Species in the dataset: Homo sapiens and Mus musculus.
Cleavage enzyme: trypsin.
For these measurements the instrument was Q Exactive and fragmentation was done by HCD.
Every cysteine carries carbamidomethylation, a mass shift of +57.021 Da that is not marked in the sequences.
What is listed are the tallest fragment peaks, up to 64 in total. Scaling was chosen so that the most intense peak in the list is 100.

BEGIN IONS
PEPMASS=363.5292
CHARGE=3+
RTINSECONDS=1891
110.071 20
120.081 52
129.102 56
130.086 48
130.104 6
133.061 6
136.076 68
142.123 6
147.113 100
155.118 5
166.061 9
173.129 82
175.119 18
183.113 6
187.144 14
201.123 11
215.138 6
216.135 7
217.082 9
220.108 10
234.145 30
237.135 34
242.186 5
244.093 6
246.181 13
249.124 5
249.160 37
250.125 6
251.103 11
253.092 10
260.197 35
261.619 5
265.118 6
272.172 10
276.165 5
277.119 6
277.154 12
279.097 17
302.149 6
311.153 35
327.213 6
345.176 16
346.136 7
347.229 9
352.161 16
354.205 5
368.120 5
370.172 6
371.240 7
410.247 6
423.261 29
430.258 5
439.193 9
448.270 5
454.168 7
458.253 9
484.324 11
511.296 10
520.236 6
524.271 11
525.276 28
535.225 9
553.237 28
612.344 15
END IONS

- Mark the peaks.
  110.071 (immonium H), 129.102 (y1-H2O+), 130.086 (y1-NH3+), 130.104 (y1-H2O+ isotope), 136.076 (immonium Y), 147.113 (y1+), 237.135 (b2+), 242.186 (y2-H2O+), 260.197 (y2+), 277.119 (b5++), 352.161 (b3+), 423.261 (y3+), 439.193 (b4+), 454.168 (int HDSN), 535.225 (b5-H2O+), 553.237 (b5+)

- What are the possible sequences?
  VHDSNIYIK, very high, 99%